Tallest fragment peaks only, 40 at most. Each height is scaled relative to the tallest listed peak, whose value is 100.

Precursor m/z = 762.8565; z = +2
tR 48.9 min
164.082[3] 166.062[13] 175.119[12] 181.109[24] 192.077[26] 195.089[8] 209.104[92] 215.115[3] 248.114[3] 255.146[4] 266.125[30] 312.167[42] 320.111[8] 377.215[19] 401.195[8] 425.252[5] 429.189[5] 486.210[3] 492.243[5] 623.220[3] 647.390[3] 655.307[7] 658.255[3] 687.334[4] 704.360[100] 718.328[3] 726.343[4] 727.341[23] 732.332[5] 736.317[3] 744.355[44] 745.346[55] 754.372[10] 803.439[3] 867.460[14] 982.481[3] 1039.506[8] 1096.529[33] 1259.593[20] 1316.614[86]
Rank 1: AHGYGGDIVYDTTR (prob. 99%)
Modifications: none; Theoretical neutral mass: 1523.7005 Da; Mass error: -1.3 ppm; Explained intensity: 56%; Backbone bonds with an ion: 12 of 13; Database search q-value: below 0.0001; Protein's organism: Bombyx mori; Order not shown by the fragments: none
Fragment ions: {"y1": 175.119, "a2": 181.109, "HG internal": 195.089, "b2": 209.104, "b3-H2O": 248.114, "b3": 266.125, "y3": 377.215, "a4": 401.195, "b4": 429.189, "b5": 486.210, "y4": 492.243, "y5": 655.307, "b7": 658.255, "y13 2+": 727.341, "y6": 754.372, "y7": 867.460, "y8": 982.481, "y9": 1039.506, "y10": 1096.529, "y11": 1259.593, "y12": 1316.614}

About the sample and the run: The material is from Bombyx mori. Experimental condition: material: whole animal; time: pupa, day 3 post-pupation; stage: pupa. Digestion of the proteins employed trypsin. Spectra were acquired by HCD fragmentation; the instrument was Orbitrap Exploris 480.